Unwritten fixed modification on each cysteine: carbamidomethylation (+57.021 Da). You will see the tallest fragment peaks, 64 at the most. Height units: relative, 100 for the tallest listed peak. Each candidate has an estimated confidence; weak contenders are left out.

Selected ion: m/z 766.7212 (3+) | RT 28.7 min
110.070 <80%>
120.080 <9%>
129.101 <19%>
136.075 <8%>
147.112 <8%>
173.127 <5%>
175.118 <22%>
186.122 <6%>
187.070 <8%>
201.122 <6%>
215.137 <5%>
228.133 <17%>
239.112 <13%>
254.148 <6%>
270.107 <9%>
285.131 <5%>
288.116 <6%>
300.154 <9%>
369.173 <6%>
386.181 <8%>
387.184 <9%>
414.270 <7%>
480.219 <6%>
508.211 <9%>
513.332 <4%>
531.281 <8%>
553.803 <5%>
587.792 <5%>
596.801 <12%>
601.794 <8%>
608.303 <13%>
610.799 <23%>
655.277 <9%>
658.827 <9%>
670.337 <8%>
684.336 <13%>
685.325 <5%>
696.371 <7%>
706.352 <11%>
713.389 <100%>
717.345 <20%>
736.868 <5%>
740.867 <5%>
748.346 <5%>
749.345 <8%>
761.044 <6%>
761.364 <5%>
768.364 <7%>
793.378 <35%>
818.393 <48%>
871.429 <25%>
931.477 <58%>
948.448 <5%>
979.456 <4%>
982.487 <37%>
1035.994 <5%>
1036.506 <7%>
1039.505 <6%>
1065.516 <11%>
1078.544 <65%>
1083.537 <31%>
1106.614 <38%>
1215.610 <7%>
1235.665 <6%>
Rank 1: RVQITDPGDTHFITGEQVER, very high
Chemical formula: C98H156N30O34
Calculated mass: 2297.1400 Da
Backbone bonds with an ion: 9 of 19
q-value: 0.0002
Observed mass: 2297.142 Da
Residues the ladder does not order: R1-D6, P7-D9, G15-E16, Q17-E19
Matched peaks:
110.070 <80%> = H immonium
120.080 <9%> = b2-NH3 2+
129.101 <19%> = ?
136.075 <8%> = ?
147.112 <8%> = ?
173.127 <5%> = ?
175.118 <22%> = y1
186.122 <6%> = ?
187.070 <8%> = internal-GE
201.122 <6%> = ?
215.137 <5%> = internal-IT
228.133 <17%> = internal-VQ
239.112 <13%> = internal-TH
254.148 <6%> = ?
270.107 <9%> = internal-DPG
285.131 <5%> = internal-HF
288.116 <6%> = internal-TGE
300.154 <9%> = ?
369.173 <6%> = ?
386.181 <8%> = internal-THF
387.184 <9%> = ?
414.270 <7%> = ?
480.219 <6%> = ?
508.211 <9%> = internal-PGDTH
513.332 <4%> = ?
531.281 <8%> = y4
553.803 <5%> = ?
587.792 <5%> = ?
596.801 <12%> = ?
601.794 <8%> = b11-H2O 2+
608.303 <13%> = y10 2+
610.799 <23%> = b11 2+
655.277 <9%> = internal-PGDTHF
658.827 <9%> = y11 2+
670.337 <8%> = ?
684.336 <13%> = b12 2+
685.325 <5%> = ?
696.371 <7%> = ?
706.352 <11%> = ?
713.389 <100%> = b6
717.345 <20%> = y6
736.868 <5%> = ?
740.867 <5%> = b13 2+
748.346 <5%> = ?
749.345 <8%> = ?
761.044 <6%> = p-NH3 3+
761.364 <5%> = ?
768.364 <7%> = ?
793.378 <35%> = y14 2+
818.393 <48%> = y7
871.429 <25%> = ?
931.477 <58%> = y8
948.448 <5%> = ?
979.456 <4%> = ?
982.487 <37%> = b9
1035.994 <5%> = ?
1036.506 <7%> = ?
1039.505 <6%> = ?
1065.516 <11%> = b10-H2O
1078.544 <65%> = y9
1083.537 <31%> = b10
1106.614 <38%> = ?
1215.610 <7%> = y10
1235.665 <6%> = ?

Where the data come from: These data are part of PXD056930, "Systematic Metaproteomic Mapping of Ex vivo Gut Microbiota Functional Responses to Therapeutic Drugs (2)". Recorded for this sample: organism: human gut metagenome; material: feces (ex vivo cultured gut microbiota). The peptides result from digestion with trypsin. How were the spectra acquired? On Orbitrap Exploris 480, using HCD.